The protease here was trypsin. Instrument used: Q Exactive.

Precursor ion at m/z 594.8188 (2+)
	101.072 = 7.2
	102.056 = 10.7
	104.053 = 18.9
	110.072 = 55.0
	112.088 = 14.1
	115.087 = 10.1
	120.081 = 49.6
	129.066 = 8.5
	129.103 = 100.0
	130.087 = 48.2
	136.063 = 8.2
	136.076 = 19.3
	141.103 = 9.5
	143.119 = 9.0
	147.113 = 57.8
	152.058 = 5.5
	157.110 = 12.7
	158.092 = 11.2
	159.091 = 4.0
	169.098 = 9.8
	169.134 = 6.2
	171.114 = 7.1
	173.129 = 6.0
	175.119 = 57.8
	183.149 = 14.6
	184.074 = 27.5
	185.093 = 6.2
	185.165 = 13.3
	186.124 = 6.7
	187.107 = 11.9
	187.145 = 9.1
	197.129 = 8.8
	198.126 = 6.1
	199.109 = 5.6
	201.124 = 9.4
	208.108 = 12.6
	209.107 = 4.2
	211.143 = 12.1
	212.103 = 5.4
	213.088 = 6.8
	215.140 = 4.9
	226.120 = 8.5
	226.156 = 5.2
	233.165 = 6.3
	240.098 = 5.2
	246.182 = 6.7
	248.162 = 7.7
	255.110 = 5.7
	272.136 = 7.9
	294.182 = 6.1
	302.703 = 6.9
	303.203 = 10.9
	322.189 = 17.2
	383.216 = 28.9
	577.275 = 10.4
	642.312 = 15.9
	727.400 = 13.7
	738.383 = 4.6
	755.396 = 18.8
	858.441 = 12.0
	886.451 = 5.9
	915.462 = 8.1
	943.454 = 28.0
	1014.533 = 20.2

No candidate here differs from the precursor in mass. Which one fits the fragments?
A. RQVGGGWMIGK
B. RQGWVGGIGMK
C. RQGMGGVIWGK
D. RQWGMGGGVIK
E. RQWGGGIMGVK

Answer: E

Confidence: almost certain
Identified fragments:
| m/z | ion |
|---|---|
| 147.11 | y1 |
| 246.18 | y2 |
| 303.20 | y3 |
| 642.31 | b6 |
| 755.40 | b7 |
| 943.45 | b9 |
| 129.10 | y1-H2O |
| 130.09 | y1-NH3 |
| 727.40 | a7 |
| 915.46 | a9 |
| 101.07 | Q immonium |
| 104.05 | M immonium |
| 112.09 | R-NH3 immonium |
| 159.09 | W immonium |